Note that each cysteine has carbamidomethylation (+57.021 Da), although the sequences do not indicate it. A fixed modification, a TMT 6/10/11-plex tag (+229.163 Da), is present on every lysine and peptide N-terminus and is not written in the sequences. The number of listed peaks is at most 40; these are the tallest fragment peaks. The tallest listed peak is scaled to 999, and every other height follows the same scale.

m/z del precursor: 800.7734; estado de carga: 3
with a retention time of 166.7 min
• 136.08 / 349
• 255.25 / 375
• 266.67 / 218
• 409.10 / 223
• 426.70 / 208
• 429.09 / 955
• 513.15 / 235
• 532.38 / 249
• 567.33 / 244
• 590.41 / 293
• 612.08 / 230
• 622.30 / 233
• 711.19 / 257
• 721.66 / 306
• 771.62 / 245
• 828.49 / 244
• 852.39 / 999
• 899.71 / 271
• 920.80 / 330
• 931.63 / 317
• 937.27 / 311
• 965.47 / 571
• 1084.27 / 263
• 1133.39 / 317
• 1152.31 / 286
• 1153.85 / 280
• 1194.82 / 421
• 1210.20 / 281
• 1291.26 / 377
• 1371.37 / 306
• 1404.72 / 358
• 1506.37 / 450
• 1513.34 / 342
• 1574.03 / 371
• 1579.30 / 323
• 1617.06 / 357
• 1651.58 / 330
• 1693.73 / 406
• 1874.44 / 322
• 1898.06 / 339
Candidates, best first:
1. SGGEYELIYVLNQDTIK, probability 0.60
Peak labels: 136.08 -> imm Y; 590.41 -> y3; 852.39 -> b6; 965.47 -> b7

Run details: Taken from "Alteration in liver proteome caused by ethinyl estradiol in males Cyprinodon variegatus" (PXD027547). The sample was obtained from Cyprinodon variegatus. Sample conditions: run type: fraction series; material: liver; sex: male; TMT mix: 5 ethinyl estradiol 100 ng/L pools and 5 solvent control (DMSO) pools; time: 7 days exposure. Enzymatic digestion was performed using trypsin. The measurements were made on LTQ Orbitrap Elite.